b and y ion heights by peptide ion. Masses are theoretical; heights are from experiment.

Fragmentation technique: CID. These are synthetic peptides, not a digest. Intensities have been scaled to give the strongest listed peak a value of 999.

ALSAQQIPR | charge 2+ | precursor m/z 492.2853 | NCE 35
(175.119, 46) = y1
(185.128, 109) = b2
(257.161, 7) = y4^2
(272.160, 999) = b3
(272.172, 999) = y2
(321.190, 62) = y5^2
(343.198, 39) = b4
(356.709, 12) = y6^2
(385.256, 199) = y3
(400.225, 306) = y7^2
(456.767, 50) = y8^2
(471.256, 90) = b5
(513.314, 215) = y4
(599.315, 121) = b6
(641.373, 250) = y5
(712.399, 743) = b7
(712.410, 743) = y6
(799.442, 483) = y7
(809.452, 26) = b8
(912.526, 1) = y8

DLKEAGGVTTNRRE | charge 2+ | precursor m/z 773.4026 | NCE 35
(229.118, 1) = b2
(304.162, 8) = y2
(336.172, 2) = b7^2
(357.213, 10) = b3
(436.230, 3) = b9^2
(438.238, 3) = y7^2
(460.263, 2) = y3
(486.256, 24) = b4
(495.260, 5) = y9^2
(530.778, 127) = y10^2
(557.293, 18) = b5
(574.306, 10) = y4
(595.300, 27) = y11^2
(614.314, 8) = b6
(659.347, 60) = y12^2
(671.336, 9) = b7
(675.353, 15) = y5
(699.876, 188) = b13^2
(715.889, 999) = y13^2
(776.401, 1) = y6
(871.452, 11) = b9
(875.469, 8) = y7
(932.491, 6) = y8
(972.500, 49) = b10
(989.512, 8) = y9
(1060.549, 23) = y10
(1086.543, 5) = b11
(1189.592, 5) = y11
(1242.644, 12) = b12
(1317.687, 1) = y12
(1398.745, 1) = b13

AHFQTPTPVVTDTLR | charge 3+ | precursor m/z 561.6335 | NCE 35
(175.119, 45) = y1
(195.129, 6) = y3^2
(209.103, 33) = b2
(288.203, 26) = y2
(293.143, 13) = b5^2
(303.166, 47) = y5^2
(341.669, 33) = b6^2
(352.701, 119) = y6^2
(356.172, 18) = b3
(389.251, 75) = y3
(392.193, 153) = b7^2
(402.235, 12) = y7^2
(440.719, 66) = b8^2
(450.761, 999) = y8^2
(484.230, 69) = b4
(490.253, 304) = b9^2
(501.285, 30) = y9^2
(504.278, 450) = y4
(539.788, 640) = b10^2
(549.811, 663) = y10^2
(585.278, 93) = b5
(590.311, 264) = b11^2
(600.335, 45) = y11^2
(605.325, 497) = y5
(647.825, 88) = b12^2
(664.364, 20) = y12^2
(682.331, 32) = b6
(698.349, 65) = b13^2
(704.394, 393) = y6
(737.899, 45) = y13^2
(754.891, 194) = b14^2
(783.378, 581) = b7
(803.462, 71) = y7
(806.428, 7) = y14^2
(880.431, 81) = b8
(900.515, 162) = y8
(979.500, 82) = b9
(1001.563, 9) = y9
(1078.568, 6) = b10
(1098.615, 2) = y10

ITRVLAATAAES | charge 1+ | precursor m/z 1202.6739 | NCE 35
(371.240, 28) = b3
(470.309, 15) = b4
(478.214, 3) = y5
(583.393, 18) = b5
(620.289, 5) = y7
(654.430, 28) = b6
(725.467, 48) = b7
(733.373, 3) = y8
(826.515, 34) = b8
(897.552, 58) = b9
(968.589, 118) = b10
(988.542, 73) = y10
(1089.590, 27) = y11
(1097.631, 999) = b11

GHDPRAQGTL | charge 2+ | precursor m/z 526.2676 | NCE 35
(195.088, 228) = b2
(233.150, 9) = y2
(282.138, 1) = b5^2
(290.171, 5) = y3
(310.115, 374) = b3
(317.656, 1) = b6^2
(381.686, 57) = b7^2
(407.167, 2) = b4
(410.196, 31) = b8^2
(418.230, 7) = y4
(429.227, 4) = y8^2
(460.720, 322) = b9^2
(489.267, 11) = y5
(497.757, 43) = y9^2
(563.268, 13) = b5
(634.306, 19) = b6
(645.368, 7) = y6
(742.421, 999) = y7
(762.364, 40) = b7
(819.386, 20) = b8
(857.448, 304) = y8
(920.433, 8) = b9
(994.506, 1) = y9

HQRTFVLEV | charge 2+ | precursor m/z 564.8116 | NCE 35
(247.129, 16) = y2
(262.140, 2) = b4^2
(266.125, 18) = b2
(335.675, 13) = b5^2
(360.213, 29) = y3
(385.209, 100) = b6^2
(422.226, 13) = b3
(432.253, 1) = y7^2
(441.751, 282) = b7^2
(459.281, 4) = y4
(496.282, 7) = y8^2
(506.272, 999) = b8^2
(523.274, 7) = b4
(606.350, 2) = y5
(670.342, 27) = b5
(707.397, 3) = y6
(769.410, 126) = b6
(863.499, 46) = y7
(882.494, 121) = b7
(991.557, 62) = y8
(1011.537, 16) = b8

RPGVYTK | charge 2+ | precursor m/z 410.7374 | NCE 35
(147.113, 451) = y1
(248.160, 253) = y2
(254.161, 301) = b2
(287.161, 35) = b5^2
(311.183, 147) = b3
(337.685, 215) = b6^2
(410.251, 117) = b4
(411.224, 132) = y3
(510.292, 42) = y4
(567.314, 778) = y5
(573.314, 559) = b5
(664.366, 216) = y6
(674.362, 999) = b6

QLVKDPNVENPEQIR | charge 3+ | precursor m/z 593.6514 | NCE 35
(175.119, 16) = y1
(208.634, 6) = y3^2
(242.150, 31) = b2
(288.203, 50) = y2
(321.682, 472) = y5^2
(341.200, 28) = b6^2
(341.218, 28) = b3
(378.704, 290) = y6^2
(398.222, 16) = b7^2
(416.262, 102) = y3
(443.225, 118) = y7^2
(447.756, 78) = b8^2
(469.313, 13) = b4
(492.759, 63) = y8^2
(512.277, 188) = b9^2
(545.304, 65) = y4
(569.299, 209) = b10^2
(584.340, 141) = b5
(598.307, 186) = y10^2
(642.357, 999) = y5
(655.820, 44) = y11^2
(681.393, 6) = b6
(682.346, 10) = b12^2
(719.868, 101) = y12^2
(746.376, 15) = b13^2
(756.400, 606) = y6
(769.402, 364) = y13^2
(795.436, 47) = b7
(802.918, 1) = b14^2
(825.944, 3) = y14^2
(885.442, 272) = y7
(894.504, 31) = b8
(984.511, 25) = y8
(1023.547, 48) = b9
(1098.554, 1) = y9
(1137.590, 18) = b10

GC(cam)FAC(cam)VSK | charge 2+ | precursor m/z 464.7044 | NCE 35
(147.113, 19) = y1
(218.059, 300) = b2
(234.145, 104) = y2
(247.126, 2) = y4^2
(282.644, 1) = y5^2
(333.213, 50) = y3
(356.178, 23) = y6^2
(365.128, 147) = b3
(436.165, 124) = b4
(436.194, 124) = y7^2
(493.244, 124) = y4
(564.281, 425) = y5
(596.196, 44) = b5
(695.264, 138) = b6
(711.349, 999) = y6
(782.296, 61) = b7

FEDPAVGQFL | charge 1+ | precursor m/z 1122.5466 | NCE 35
(392.145, 22) = b3
(407.229, 4) = y3
(464.250, 13) = y4
(489.198, 5) = b4
(560.235, 32) = b5
(563.319, 117) = y5
(634.356, 12) = y6
(659.304, 548) = b6
(716.325, 126) = b7
(731.409, 438) = y7
(844.384, 726) = b8
(846.436, 175) = y8
(975.478, 6) = y9
(991.452, 999) = b9

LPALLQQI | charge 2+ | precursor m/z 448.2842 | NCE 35
(132.102, 109) = y1
(211.144, 40) = b2
(260.160, 254) = y2
(282.181, 45) = b3
(388.219, 286) = y3
(395.265, 320) = b4
(501.303, 90) = y4
(508.349, 448) = b5
(614.387, 42) = y5
(636.408, 573) = b6
(685.424, 48) = y6
(764.466, 999) = b7
(782.477, 72) = y7

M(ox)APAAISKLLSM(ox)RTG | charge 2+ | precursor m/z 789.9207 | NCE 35
(316.133, 25) = b3
(333.188, 31) = y3
(387.170, 46) = b4
(397.215, 11) = y7^2
(450.255, 5) = b9^2
(458.207, 86) = b5
(461.263, 11) = y8^2
(480.223, 48) = y4
(550.313, 16) = b11^2
(561.321, 30) = y10^2
(567.255, 204) = y5
(571.291, 136) = b6
(596.840, 14) = y11^2
(632.358, 30) = y12^2
(658.323, 78) = b7
(680.884, 999) = y13^2
(701.881, 35) = b13^2
(716.403, 62) = y14^2
(752.405, 213) = b14^2
(793.424, 49) = y7
(899.502, 72) = b9
(921.519, 102) = y8
(1008.551, 362) = y9
(1012.586, 123) = b10
(1099.618, 27) = b11
(1121.635, 171) = y10
(1192.672, 74) = y11
(1246.653, 15) = b12
(1263.709, 26) = y12
(1360.762, 114) = y13
(1402.755, 1) = b13
(1431.799, 4) = y14

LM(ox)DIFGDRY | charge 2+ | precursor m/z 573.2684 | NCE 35
(182.081, 24) = y1
(261.127, 248) = b2
(329.153, 9) = y5^2
(338.182, 99) = y2
(376.154, 355) = b3
(443.209, 8) = y7^2
(453.209, 51) = y3
(482.731, 292) = b8^2
(489.238, 356) = b4
(510.231, 487) = y4
(516.726, 88) = y8^2
(636.306, 140) = b5
(657.299, 999) = y5
(693.328, 17) = b6
(770.383, 178) = y6
(808.355, 49) = b7
(885.410, 789) = y7
(964.456, 38) = b8
(1032.446, 38) = y8